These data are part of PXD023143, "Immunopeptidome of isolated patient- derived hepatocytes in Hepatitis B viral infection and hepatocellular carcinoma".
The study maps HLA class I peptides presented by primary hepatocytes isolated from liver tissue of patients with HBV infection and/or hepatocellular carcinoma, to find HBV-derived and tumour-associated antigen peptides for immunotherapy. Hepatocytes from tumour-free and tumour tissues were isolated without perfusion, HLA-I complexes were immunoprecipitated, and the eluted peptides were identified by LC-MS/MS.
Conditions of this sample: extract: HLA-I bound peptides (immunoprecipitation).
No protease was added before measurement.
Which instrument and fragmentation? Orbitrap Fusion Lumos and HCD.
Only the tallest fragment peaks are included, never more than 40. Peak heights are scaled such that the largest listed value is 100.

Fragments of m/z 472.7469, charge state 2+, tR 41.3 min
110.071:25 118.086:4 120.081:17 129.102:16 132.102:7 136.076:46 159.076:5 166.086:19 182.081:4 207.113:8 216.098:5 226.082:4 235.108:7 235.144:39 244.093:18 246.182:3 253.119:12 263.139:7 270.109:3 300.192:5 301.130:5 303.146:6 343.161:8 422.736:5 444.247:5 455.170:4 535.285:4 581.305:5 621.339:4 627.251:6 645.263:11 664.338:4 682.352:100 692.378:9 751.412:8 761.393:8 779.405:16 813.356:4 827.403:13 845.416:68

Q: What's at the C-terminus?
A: Phenylalanine (F)

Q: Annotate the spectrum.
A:
166.086  y1 +F
253.119  y2 +S
581.305  y5 +RTA
682.352  y6 +T
845.416  y7 +Y
263.139  b2 +VY
621.339  b5 +TRT
692.378  b6 +A
779.405  b7 +S
235.108  y2-H2O
664.338  y6-H2O
827.403  y7-H2O
761.393  b7-H2O
235.144  a2
751.412  a7
159.076  internal AS
120.081  imm F
136.076  imm Y

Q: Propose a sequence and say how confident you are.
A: VYTRTASF
Reliability: almost certain